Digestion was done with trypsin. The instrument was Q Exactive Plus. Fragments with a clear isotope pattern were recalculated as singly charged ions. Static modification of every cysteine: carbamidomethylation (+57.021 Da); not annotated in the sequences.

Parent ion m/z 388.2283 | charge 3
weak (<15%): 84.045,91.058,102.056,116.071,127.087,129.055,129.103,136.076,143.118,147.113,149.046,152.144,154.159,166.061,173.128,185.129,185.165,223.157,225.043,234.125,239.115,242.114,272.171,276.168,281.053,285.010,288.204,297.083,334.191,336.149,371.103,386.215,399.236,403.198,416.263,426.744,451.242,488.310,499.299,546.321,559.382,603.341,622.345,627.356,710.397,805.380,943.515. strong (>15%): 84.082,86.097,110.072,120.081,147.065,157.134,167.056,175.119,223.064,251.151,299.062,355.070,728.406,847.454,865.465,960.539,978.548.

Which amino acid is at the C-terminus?
R, arginine.

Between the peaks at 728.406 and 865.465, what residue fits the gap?
The interval measures 137.059 and matches histidine (H), residue mass 137.059.

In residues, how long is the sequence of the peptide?
Peptide length = 10 residues.

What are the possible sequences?
#1 AILHTQINPR (confidence 0.99)

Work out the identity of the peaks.
imm Q-NH3 84.045, imm L/I 86.097, imm H 110.072, a2 157.134, y1 175.119, b2 185.129, internal-LH-CO 223.157, internal-HT 239.115, internal-LH 251.151, y2 272.171, y3 386.215, y4 499.299, y9²⁺ 546.321, y5 627.356, y6-H2O 710.397, y6 728.406, y7-H2O 847.454, y7 865.465, y8-H2O 960.539, y8 978.548

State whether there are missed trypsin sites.
No missed cleavages.

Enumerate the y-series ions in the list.
y1, y2, y3, y4, y5, y6, y7, y8 and y9.

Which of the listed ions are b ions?
b2.